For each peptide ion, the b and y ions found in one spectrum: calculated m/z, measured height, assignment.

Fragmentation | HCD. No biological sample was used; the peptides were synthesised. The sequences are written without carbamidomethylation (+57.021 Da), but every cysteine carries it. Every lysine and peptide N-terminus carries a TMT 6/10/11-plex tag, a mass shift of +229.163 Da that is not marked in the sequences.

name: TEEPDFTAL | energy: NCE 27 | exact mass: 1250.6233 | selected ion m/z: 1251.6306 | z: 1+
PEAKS
{331.218, 100} b1
{460.260, 260} b2
{589.303, 999} b3
{663.335, 130} y6
{686.356, 50} b4
{792.377, 20} y7
{801.383, 819} b5
{921.420, 10} y8
{948.451, 290} b6
{1049.499, 330} b7
{1120.536, 330} b8

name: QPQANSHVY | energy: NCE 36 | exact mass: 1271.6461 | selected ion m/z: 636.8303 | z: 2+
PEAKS
{182.081, 30} y1
{281.150, 40} y2
{358.229, 380} b1
{418.208, 60} y3
{455.282, 30} b2
{496.759, 310} b7^2+
{546.293, 80} b8^2+
{583.340, 180} b3
{654.377, 210} b4
{768.420, 500} b5
{855.452, 999} b6
{915.432, 60} y8
{992.511, 50} b7

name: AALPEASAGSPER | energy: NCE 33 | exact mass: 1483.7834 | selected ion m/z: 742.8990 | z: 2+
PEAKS
{175.119, 330} y1
{301.207, 410} b1
{372.244, 849} b2
{401.214, 80} y3
{485.328, 999} b3
{488.246, 20} y4
{500.738, 30} y10^2+
{545.268, 30} y5
{616.305, 30} y6
{703.337, 30} y7
{711.424, 100} b5
{774.374, 110} y8
{782.461, 40} b6
{869.493, 20} b7
{903.417, 10} y9
{940.530, 20} b8
{997.552, 20} b9
{1000.469, 380} y10
{1084.584, 60} b10
{1113.553, 60} y11
{1184.591, 70} y12

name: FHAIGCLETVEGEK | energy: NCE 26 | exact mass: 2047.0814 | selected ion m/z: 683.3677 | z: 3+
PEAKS
{257.652, 12} b2^2+
{293.171, 37} b3^2+
{349.713, 37} b4^2+
{376.276, 225} y1
{378.224, 50} b5^2+
{395.729, 25} y5^2+
{446.253, 12} y6^2+
{458.239, 362} b6^2+
{505.318, 162} y2
{514.298, 62} b2
{514.781, 262} b7^2+
{562.340, 812} y3
{579.302, 699} b8^2+
{585.335, 125} b3
{629.826, 575} b9^2+
{679.360, 125} b10^2+
{691.382, 999} y4
{698.419, 187} b4
{743.882, 325} b11^2+
{755.440, 62} b5
{772.392, 62} b12^2+
{790.451, 312} y5
{836.914, 37} b13^2+
{891.498, 312} y6
{915.471, 62} b6
{1020.541, 137} y7
{1028.555, 62} b7
{1133.625, 37} y8
{1157.598, 87} b8
{1258.645, 25} b9
{1350.677, 25} y10

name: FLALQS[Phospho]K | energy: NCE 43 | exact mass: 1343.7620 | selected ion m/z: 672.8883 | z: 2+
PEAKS
{376.276, 280} y1
{377.239, 999} b1
{490.323, 639} b2
{561.360, 739} b3
{674.444, 220} b4
{802.502, 80} b5